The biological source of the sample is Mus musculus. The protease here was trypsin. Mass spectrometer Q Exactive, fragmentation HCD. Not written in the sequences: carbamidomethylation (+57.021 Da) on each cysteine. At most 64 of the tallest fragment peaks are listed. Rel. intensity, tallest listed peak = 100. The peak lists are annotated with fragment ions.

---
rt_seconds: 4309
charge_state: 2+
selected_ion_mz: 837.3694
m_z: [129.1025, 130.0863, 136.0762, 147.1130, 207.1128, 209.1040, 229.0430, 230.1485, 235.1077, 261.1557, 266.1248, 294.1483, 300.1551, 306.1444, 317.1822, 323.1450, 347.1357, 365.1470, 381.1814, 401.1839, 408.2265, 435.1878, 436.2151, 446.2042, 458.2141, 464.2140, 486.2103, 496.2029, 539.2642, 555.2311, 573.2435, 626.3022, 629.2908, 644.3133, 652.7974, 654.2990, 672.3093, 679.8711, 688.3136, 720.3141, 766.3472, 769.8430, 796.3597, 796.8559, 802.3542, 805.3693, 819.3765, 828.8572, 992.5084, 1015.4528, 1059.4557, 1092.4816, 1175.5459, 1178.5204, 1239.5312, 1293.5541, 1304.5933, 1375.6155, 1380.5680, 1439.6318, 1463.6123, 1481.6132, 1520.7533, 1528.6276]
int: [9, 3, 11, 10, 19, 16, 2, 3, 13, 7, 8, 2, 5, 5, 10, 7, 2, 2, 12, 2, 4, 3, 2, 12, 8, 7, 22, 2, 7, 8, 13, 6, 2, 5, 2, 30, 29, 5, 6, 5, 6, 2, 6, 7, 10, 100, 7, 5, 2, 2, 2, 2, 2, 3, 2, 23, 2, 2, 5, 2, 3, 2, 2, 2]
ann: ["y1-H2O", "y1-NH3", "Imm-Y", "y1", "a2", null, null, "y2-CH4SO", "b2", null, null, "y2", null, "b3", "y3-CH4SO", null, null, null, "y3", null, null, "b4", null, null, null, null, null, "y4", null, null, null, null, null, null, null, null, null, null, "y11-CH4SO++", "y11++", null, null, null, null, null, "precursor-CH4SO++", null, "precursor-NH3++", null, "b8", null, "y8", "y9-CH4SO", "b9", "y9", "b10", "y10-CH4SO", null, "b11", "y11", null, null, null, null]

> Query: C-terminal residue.
Lysine, i.e. K.

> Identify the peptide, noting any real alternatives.
AYAEFYRNYDSM(ox)K, very high

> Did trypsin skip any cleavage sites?
It contains 1, located after R7.

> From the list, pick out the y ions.
y1, y2, y3, y4, y8, y9 and y11.

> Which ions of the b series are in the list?
b2, b3, b4, b8, b9, b10 and b11.